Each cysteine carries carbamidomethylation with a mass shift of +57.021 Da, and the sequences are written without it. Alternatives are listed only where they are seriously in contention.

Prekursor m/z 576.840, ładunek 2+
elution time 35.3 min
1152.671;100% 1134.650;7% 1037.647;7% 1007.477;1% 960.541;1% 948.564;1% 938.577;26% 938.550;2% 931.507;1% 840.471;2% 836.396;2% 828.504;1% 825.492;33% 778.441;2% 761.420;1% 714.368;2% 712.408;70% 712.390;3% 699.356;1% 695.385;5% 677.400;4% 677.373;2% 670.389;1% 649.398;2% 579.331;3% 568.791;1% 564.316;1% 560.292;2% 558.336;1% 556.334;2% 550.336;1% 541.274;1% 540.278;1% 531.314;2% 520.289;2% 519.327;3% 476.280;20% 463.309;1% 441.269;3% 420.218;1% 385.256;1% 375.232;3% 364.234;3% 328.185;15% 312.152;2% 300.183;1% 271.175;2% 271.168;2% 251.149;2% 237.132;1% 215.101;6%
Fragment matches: 375.232 (y3 +SLR) | 476.280 (y4 +T) | 712.408 (y6 +HV) | 825.492 (y7 +L) | 938.577 (y8 +L) | 1037.647 (y9 +V) | 519.327 (y9 2+) | 215.101 (b2 +DV) | 328.185 (b3 +L) | 441.269 (b4 +L) | 677.400 (b6 +HV) | 778.441 (b7 +T) | 271.175 (y2-NH3) | 695.385 (y6-NH3) | 960.541 (b9-H2O) | 649.398 (a6) | 1152.671 (p) | 237.132 (internal HV) | 251.149 (internal LH) | 364.234 (internal LLH)
Suggested sequence: DVLLHVTSLR (0.99)
Formula: C51H89N15O15
Calculated monoisotopic mass: 1151.6663 Da
Intensity explained: 85%
Protein's organism: Caulobacter vibrioides
Order taken from the database: H5-V6, S8-R10

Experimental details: The biological source of the sample is Caulobacter vibrioides NA1000. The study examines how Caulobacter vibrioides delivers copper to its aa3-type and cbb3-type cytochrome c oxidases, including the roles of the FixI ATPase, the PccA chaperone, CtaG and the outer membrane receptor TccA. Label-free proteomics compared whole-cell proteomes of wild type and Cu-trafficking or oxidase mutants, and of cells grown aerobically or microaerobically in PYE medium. Sample details: strain: NA1000; material: whole cells. Digestion protease: trypsin. Mass spectrometer: timsTOF Pro.